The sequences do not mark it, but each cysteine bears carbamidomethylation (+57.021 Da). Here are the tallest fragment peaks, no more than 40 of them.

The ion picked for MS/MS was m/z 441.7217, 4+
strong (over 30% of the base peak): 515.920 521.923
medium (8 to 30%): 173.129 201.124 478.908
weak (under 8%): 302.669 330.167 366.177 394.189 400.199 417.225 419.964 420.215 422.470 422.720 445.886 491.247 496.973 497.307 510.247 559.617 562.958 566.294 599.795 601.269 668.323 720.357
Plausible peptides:
#1 SLEVHPNSISVSDHSR, probability 0.90
Modifications: none
Elemental formula: C73H118N24O27
Precursor mass error: -1.2 ppm
Intensity explained: 72%
Backbone bonds with an ion: 7 of 15
Source protein: Plexin-A2 (Plxna2, P70207)
Residues whose order the peaks leave open: P6-I9, S10-V11, S12-R16
Fragment assignments: y5 at 601.269 | y7²⁺ at 394.189 | y11²⁺ at 599.795 | y11³⁺ at 400.199 | y12²⁺ at 668.323 | y12³⁺ at 445.886 | y13³⁺ at 478.908 | y14³⁺ at 521.923 | y15³⁺ at 559.617 | y15⁴⁺ at 419.964 | b2 at 201.124 | b3 at 330.167 | b5 at 566.294 | a2 at 173.129 | internal EVH at 366.177 | y15⁴⁺+i at 420.215

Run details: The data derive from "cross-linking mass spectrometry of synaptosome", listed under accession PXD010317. Sample origin: Mus musculus. Protease used: trypsin. Mass spectrometer: LTQ Orbitrap Elite. Fragmentation method: CID.